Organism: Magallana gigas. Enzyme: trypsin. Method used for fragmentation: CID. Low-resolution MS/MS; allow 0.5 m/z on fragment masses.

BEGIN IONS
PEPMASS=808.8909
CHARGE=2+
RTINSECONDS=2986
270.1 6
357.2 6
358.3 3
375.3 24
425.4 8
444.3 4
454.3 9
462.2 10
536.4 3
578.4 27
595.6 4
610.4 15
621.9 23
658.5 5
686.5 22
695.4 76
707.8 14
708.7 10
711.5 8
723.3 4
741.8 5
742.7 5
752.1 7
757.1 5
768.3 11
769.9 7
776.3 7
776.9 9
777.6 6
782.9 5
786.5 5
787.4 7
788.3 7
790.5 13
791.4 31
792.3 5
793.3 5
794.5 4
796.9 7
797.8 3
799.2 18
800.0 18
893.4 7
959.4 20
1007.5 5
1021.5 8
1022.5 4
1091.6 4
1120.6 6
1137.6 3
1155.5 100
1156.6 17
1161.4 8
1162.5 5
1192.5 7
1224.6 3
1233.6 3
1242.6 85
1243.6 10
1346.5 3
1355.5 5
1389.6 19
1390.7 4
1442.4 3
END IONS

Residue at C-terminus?
Arginine (R)

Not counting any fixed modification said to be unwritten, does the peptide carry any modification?
Yes. Mods: oxidation on M7.

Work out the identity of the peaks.
  425.4 y3 +YSR
  610.4 y5 +GQ
  711.5 y6 +T
  959.4 y8 +M(ox)T
  1155.5 y10 +PV
  578.4 y10²⁺
  1242.6 y11 +S
  621.9 y11²⁺
  1389.6 y12 +F
  695.4 y12²⁺
  375.3 b3 +NLF
  462.2 b4 +S
  658.5 b6 +PV
  1007.5 b9 +M(ox)TT
  1192.5 b11 +GQ
  1355.5 b12 +Y
  536.4 y4-NH3
  1137.6 y10-H2O
  1224.6 y11-H2O
  686.5 y12-H2O²⁺
  357.2 b3-H2O
  444.3 b4-H2O
  787.4 b7-H2O
  788.3 b7-NH3
  1156.6 y10+i
  1243.6 y11+i
  1390.7 y12+i

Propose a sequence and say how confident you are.
NLFSPVM(ox)TTGQYSR, secure

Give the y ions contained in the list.
y3, y5, y6, y8, y10, y11 and y12.

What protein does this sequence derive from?
Protocadherin Fat 4 (CGI_10011029, K1QB61), residues 1923 to 1936; it is shared, with other genes numbering 1.